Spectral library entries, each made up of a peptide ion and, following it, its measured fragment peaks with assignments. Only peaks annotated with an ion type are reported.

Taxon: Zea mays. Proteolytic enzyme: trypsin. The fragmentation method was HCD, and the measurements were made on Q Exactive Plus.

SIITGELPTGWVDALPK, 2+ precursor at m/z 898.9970
102.056 (62) "immonium E",
129.103 (241) "y(1)-H2O",
159.077 (77) "int TG",
173.129 (385) "a(2)",
197.129 (48) "int IT-H2O",
201.124 (550) "b(2)",
215.140 (234) "int IT",
226.156 (79) "y(2)-H2O",
243.135 (57) "int EL",
244.167 (388) "y(2)",
288.120 (325) "int TGE",
296.198 (65) "b(3)-H2O",
300.157 (75) "int GEL",
314.209 (179) "b(3)",
397.247 (56) "b(4)-H2O",
401.205 (287) "int ITGE",
415.258 (100) "b(4)",
428.291 (126) "y(4)",
442.213 (95) "int PTGW",
454.272 (66) "b(5)-H2O",
541.281 (131) "int PTGWV",
542.296 (125) "y(10)++",
543.321 (104) "y(5)",
573.329 (65) "a(6)",
583.311 (176) "b(6)-H2O",
601.322 (174) "b(6)",
642.382 (64) "y(6)",
656.306 (150) "int PTGWVD",
885.490 (90) "y(8)",
986.533 (71) "y(9)",
1065.576 (53) "y(10)-H2O",
1083.588 (999) "y(10)",
1196.671 (184) "y(11)",
1325.711 (68) "y(12)",
1382.735 (178) "y(13)",
1483.786 (153) "y(14)"
Estimated confidence: 99%